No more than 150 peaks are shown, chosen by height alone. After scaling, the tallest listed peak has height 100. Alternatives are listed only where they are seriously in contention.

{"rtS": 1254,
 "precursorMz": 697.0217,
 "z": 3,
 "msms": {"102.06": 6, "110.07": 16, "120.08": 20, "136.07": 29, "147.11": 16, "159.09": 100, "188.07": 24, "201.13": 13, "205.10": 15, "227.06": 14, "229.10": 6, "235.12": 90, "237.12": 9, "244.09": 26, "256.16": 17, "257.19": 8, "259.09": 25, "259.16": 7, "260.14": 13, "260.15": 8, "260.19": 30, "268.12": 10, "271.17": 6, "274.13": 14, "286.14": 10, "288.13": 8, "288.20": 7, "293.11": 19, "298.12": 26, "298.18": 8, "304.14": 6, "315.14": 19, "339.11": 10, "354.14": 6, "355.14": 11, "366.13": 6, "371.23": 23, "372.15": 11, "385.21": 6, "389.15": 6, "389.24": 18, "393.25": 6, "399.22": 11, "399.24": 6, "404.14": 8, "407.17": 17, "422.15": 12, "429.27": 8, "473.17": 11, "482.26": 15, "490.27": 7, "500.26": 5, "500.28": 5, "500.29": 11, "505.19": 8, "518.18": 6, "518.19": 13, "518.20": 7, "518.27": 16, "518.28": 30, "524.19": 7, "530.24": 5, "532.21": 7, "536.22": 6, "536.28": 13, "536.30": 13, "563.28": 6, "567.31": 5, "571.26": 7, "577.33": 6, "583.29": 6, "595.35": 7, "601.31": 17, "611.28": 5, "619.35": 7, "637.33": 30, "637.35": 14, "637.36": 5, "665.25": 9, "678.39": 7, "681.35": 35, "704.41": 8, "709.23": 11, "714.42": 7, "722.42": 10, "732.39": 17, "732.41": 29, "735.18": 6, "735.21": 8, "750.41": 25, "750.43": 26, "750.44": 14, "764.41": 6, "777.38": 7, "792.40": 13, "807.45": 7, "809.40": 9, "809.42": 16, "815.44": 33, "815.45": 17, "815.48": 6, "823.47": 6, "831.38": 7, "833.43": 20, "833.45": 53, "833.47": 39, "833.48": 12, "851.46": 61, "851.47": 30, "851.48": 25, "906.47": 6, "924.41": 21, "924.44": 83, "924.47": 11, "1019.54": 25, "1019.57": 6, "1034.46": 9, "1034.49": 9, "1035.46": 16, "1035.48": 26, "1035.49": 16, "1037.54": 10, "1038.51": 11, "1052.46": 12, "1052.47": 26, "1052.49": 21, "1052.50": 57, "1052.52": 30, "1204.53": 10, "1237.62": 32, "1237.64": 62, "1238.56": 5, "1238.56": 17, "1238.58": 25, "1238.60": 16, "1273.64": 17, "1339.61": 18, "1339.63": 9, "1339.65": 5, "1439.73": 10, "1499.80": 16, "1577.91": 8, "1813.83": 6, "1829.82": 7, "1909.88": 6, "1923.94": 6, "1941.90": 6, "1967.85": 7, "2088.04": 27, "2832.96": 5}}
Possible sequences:
* HPSTLTLTWQDQYEELK [high]
Modified residues: none
Elemental formula: C94H141N23O31
Mass error: +12.9 ppm
Backbone bonds with an ion: 13 of 16
Source protein: Interleukin-21 receptor (IL21R, Q9HBE5)
Location: 43-59
Species: Homo sapiens
Fragment annotation:
159.09 imm W
235.12 b2
924.44 y7
833.45 b8-H2O
681.35 y5
851.47 b8
637.33 b6
518.28 y4
260.19 y2
732.41 b7-H2O
136.07 imm Y
750.41 b7
1019.54 b9-H2O
371.23 y3-H2O
1052.49 y8
1339.61 y10
389.24 y3
1238.56 y9
147.11 y1
110.07 imm H
518.27 b5-H2O
1035.46 y8-NH3
536.28 b5
422.15 internal YEE
372.15 internal QDQ
399.22 internal PSTL
286.14 internal PST
722.42 a7
1037.54 b9
809.40 y6
1034.49 y8-H2O
429.27 internal TLTL
404.14 internal YEE-H2O
777.38 y12^2+
1829.82 b15
583.29 b10^2+
102.06 imm E
304.14 b3-H2O
823.47 a8
611.28 y9-NH3^2+
500.28 y4-H2O

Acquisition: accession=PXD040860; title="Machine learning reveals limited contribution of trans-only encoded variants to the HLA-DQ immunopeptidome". Sample organism: Homo sapiens. Recorded for this sample: run type: fraction series; strain: IHW09061; material: HLA-homozygous B lymphoblastoid cells; medium: RPMI with 15% fetal bovine serum and sodium pyruvate; extract: HLA-DQ-bound peptides (SPVL3 antibody affinity eluate); fraction: RP-HPLC fraction 22. Proteolytic digestion was not part of the sample preparation. Which instrument? TripleTOF 5600.